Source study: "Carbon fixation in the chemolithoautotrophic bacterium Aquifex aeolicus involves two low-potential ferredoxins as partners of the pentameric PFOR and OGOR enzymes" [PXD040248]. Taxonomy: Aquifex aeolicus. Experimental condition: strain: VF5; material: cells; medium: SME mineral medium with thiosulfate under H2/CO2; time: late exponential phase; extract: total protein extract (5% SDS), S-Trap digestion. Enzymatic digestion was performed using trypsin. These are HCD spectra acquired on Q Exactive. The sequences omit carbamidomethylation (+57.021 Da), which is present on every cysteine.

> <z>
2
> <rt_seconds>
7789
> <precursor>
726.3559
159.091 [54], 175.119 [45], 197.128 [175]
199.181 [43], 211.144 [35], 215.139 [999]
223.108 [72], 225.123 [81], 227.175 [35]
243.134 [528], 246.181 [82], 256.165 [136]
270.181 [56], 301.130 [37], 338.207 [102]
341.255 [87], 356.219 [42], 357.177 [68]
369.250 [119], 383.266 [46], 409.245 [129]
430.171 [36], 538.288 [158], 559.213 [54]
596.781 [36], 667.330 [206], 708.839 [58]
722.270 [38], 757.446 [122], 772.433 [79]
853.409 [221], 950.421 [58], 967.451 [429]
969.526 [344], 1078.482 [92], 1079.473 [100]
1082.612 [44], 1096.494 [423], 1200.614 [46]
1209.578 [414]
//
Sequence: EILENWEEYVK
Conf.: 0.99
Mods: none | Theoretical neutral mass: 1450.6980 Da | Cleavages seen: 8 of 10 | Taxon: Aquifex aeolicus | Precursor neutral mass: 1450.697 Da | Order not fixed by the main ion series: E1-I2, V10-K11
Labelled peaks:
mz,ion
159.091,imm. W
199.181,int IL-CO
215.139,a2
225.123,b2-H2O
227.175,int IL
243.134,b2
246.181,y2
301.130,int NW
338.207,b3-H2O
356.219,b3
357.177,int LEN
409.245,y3
430.171,int ENW
538.288,y4
559.213,int ENWE
596.781,y9-NH3^2+
667.330,y5
853.409,y6
950.421,y7-NH3
967.451,y7
1078.482,y8-H2O
1079.473,y8-NH3
1096.494,y8
1209.578,y9